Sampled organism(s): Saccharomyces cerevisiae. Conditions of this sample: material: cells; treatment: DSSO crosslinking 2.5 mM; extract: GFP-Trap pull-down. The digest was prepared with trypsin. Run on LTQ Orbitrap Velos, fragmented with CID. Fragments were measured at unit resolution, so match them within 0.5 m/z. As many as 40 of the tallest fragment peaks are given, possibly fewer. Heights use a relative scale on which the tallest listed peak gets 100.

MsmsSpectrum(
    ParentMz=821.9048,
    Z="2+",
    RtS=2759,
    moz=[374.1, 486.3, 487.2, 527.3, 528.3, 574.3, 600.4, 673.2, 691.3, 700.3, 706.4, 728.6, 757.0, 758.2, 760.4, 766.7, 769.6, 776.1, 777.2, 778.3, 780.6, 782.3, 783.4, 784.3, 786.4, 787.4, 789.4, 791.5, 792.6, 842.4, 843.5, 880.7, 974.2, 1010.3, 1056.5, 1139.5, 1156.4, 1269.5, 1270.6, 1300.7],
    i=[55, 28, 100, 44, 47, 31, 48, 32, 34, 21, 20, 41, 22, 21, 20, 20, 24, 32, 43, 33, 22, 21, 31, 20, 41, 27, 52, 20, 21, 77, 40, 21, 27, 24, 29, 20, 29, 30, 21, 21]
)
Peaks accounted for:
| m/z | ion |
|---|---|
| 374.1 | y_3 |
| 487.2 | y_4 |
| 600.4 | y_5 |
| 706.4 | y_12-H2O++ |
| 728.6 | y_6 |
| 842.4 | y_7 |
| 843.5 | y_7 13C |
| 1056.5 | y_9 |
| 1139.5 | b_10-NH3 |
| 1156.4 | b_10 |
| 1269.5 | b_11 |
| 1270.6 | b_11 13C |
| 1300.7 | y_11 |
Possible identities:
1) NVEDEDVNQIIQAR [99%]
Modifications: none
Theoretical neutral mass: 1641.7958 Da
Error: -0.5 ppm
Cleavages seen: 7 of 13
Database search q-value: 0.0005
Measured neutral mass: 1641.795 Da
Order not fixed by the main ion series: N1-E3, D4-E5, D6-V7, Q12-R14